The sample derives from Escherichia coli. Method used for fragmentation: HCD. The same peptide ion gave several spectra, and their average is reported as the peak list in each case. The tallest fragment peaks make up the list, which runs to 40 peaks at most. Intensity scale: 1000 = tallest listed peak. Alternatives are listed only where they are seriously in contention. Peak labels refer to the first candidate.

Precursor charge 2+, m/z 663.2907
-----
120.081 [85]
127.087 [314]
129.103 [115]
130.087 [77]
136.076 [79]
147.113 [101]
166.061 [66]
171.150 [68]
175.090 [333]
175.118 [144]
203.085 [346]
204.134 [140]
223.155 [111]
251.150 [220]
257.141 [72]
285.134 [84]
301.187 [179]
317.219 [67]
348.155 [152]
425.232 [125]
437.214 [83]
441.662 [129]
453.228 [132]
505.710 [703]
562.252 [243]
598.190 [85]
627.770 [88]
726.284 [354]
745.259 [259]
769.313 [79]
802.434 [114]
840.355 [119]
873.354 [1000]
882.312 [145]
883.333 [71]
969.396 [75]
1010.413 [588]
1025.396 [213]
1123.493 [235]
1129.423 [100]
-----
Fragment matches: 120.081 immonium F, 129.103 y1-H2O, 130.087 y1-NH3, 147.113 y1, 175.090 a2, 203.085 b2, 204.134 y2, 223.155 int(LH-CO), 251.150 int(LH), 257.141 int(HF-CO), 285.134 int(HF), 301.187 y3, 425.232 a4, 453.228 b4, 505.710 y8++, 562.252 y9++, 627.770 y10++, 726.284 y6, 873.354 y7, 1010.413 y8, 1025.396 b8, 1123.493 y9
Peptide: AMLHFC(+57.02)ENPGK and a sodium ion in place of a proton (+21.982 Da), position not fixed by the fragments [99%]
Protein's organism: Escherichia coli